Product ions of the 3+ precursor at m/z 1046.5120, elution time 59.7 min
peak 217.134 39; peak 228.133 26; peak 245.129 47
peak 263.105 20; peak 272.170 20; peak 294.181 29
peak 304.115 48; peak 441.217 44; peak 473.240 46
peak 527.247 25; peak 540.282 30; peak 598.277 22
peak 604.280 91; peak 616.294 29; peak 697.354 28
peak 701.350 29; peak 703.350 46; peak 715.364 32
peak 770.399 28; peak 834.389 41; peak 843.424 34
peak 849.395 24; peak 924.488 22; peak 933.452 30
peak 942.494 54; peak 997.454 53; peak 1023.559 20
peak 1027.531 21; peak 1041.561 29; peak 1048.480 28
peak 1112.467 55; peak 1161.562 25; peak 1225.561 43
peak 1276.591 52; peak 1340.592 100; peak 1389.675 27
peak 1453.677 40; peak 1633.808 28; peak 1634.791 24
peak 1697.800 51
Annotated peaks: y10 1340.592, y4 604.280, b10 942.494, y7 997.454, y10-CH4SO 1276.591, y13 1697.800, internal PF 245.129, y5 703.350, internal DPFI 473.240, y3 441.217, y9 1225.561, y6 834.389, y11 1453.677, internal PF-CO 217.134, b9 843.424, b8 715.364, y7-CH4SO 933.452, y4-CH4SO 540.282, internal PFIDLD 701.350, b11 1041.561, y2 294.181, b7 616.294, y13-CH4SO 1633.808, y8-CH4SO 1048.480, b8-H2O 697.354, y11-CH4SO 1389.675, internal VQ 228.133, b6-H2O 527.247, y9-CH4SO 1161.562, y13²⁺ 849.395, b7-H2O 598.277, b10-H2O 924.488, b11-H2O 1023.559
Peptide: ASLSEGAVQVVAVNDPFIDLDYMVYM[+15.9949]FK - 99%
Modifications: oxidation on M26
Theoretical neutral mass: 3136.5137 Da
Error: +0.1 ppm
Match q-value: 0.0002
Neutral mass: 3136.514 Da

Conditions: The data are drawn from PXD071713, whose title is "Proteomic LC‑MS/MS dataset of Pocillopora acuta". The sample comes from Pocillopora acuta. Pools of 10 larvae extracted with TFA and neutralised with Tris, reduced (TCEP), alkylated (chloroacetamide), trypsin-digested and C18-desalted. NanoLC on CSH C18 with a 45 min gradient, Q Exactive HF, positive ESI, Top20 DDA. Conditions of this sample: material: whole larvae (pool of 10); time: planula larva. Digestion: trypsin. Instrument: Q Exactive HF (fragmentation by HCD).